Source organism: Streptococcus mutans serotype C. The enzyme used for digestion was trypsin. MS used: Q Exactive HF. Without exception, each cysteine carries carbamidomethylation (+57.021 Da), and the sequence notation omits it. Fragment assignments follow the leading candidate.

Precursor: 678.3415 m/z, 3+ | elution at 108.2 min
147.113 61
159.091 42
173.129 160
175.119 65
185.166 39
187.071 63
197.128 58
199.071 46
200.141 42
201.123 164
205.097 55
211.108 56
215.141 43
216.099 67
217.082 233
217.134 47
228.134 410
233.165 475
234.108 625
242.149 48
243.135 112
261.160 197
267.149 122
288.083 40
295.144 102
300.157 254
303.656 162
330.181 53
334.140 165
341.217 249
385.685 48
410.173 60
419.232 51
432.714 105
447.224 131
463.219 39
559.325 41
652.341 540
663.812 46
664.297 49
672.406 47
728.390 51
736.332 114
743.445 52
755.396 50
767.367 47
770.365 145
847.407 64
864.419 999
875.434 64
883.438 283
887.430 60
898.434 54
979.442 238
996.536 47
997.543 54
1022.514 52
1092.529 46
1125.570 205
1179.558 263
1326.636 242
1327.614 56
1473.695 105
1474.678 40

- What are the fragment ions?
  147.113 y1; 173.129 SI-CO internal; 187.071 GE internal; 201.123 SI internal; 205.097 FG internal; 215.141 EL-CO internal; 233.165 a2; 243.135 EL internal; 261.160 b2; 267.149 FF-CO internal; 295.144 FF internal; 300.157 GEL internal; 334.140 FGE internal; 432.714 y7^2+; 447.224 b4; 463.219 FSID internal; 652.341 y5; 663.812 y11^2+; 767.367 y6; 864.419 y7; 979.442 y8; 1092.529 y9; 1179.558 y10; 1326.636 y11; 1473.695 y12

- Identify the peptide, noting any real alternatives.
  IFGELFFSIDPDYRGEK
Match probability: 0.99
Also possible: none

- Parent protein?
  Endonuclease (SMU_1485c, Q8DT81), residues 395 to 411.

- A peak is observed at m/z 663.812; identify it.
  What appears at m/z 663.812 is y11^2+, namely the last 11 residues (FSIDPDYRGEK), charge 2+.